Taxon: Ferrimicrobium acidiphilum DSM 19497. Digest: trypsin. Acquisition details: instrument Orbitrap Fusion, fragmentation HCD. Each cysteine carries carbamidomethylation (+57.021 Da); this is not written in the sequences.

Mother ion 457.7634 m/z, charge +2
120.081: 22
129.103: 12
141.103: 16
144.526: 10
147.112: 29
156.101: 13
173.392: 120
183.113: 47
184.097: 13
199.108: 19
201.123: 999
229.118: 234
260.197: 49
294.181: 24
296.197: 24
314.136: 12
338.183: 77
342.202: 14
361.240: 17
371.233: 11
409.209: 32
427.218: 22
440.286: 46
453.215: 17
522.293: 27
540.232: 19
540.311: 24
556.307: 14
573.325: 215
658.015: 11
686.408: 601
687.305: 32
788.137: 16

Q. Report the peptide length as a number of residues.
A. Residue count: 8.

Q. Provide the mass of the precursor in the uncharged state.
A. In daltons, 913.512, from (m/z − 1.00728) × 2.

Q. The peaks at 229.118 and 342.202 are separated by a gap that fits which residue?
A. The residue matching the gap of 113.084 is leucine or isoleucine (L/I), residue mass 113.084.

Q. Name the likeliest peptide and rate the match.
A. DLLDPTLK (99%)

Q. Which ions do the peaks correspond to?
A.
m/z 129.103: y(1)-H2O
m/z 147.112: y(1)
m/z 199.108: int PT
m/z 201.123: a(2)
m/z 229.118: b(2)
m/z 260.197: y(2)
m/z 314.136: int DPT
m/z 342.202: b(3)
m/z 361.240: y(3)
m/z 427.218: int LDPT
m/z 440.286: y(4)-H2O
m/z 573.325: y(5)
m/z 686.408: y(6)